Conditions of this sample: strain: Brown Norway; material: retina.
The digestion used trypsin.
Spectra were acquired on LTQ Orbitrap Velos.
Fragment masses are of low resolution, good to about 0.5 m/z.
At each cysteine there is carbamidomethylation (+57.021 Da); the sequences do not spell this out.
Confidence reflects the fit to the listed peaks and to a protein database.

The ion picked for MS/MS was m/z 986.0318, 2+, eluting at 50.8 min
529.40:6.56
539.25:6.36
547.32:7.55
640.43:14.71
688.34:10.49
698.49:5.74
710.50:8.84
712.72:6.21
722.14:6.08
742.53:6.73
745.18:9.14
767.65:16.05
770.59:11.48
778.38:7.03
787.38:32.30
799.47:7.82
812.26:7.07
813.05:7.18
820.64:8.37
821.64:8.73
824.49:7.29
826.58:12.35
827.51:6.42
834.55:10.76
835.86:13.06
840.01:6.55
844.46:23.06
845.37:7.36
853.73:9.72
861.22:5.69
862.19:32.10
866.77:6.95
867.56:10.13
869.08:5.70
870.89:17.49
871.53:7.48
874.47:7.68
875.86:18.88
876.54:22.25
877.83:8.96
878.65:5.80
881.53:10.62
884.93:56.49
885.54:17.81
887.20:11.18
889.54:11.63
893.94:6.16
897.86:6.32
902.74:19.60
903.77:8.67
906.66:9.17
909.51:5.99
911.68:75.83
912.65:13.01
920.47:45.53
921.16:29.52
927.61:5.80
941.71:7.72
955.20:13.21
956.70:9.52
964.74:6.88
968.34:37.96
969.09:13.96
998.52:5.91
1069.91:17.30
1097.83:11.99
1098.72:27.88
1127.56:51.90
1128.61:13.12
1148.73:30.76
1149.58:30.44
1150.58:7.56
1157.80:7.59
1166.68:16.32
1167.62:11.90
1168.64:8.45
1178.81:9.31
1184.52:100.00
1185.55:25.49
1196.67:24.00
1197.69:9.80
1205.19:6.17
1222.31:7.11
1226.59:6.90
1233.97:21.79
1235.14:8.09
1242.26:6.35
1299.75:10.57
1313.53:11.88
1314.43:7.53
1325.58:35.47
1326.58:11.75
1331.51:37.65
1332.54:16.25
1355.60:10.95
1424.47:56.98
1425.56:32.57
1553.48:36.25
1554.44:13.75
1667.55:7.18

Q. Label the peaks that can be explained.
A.
* 547.32 = y5
* 874.47 = y8
* 1127.56 = y10
* 1184.52 = y11
* 1331.51 = y12
* 887.20 = y16++
* 640.43 = b6
* 787.38 = b7
* 844.46 = b8
* 1196.67 = b11
* 1325.58 = b12
* 1424.47 = b13
* 834.55 = b15++
* 884.93 = b16++
* 920.47 = b17++
* 1313.53 = y12-H2O
* 845.37 = b8 13C
* 1128.61 = y10 13C
* 1185.55 = y11 13C
* 1197.69 = b11 13C
* 1314.43 = y12-H2O 13C
* 1326.58 = b12 13C
* 1332.54 = y12 13C
* 1425.56 = b13 13C

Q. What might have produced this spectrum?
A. VVAEQLFGPRVEVENTAL (almost certain)

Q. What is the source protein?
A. Retinaldehyde-binding protein 1 (Rlbp1, A6JC48), residues 300 to 317.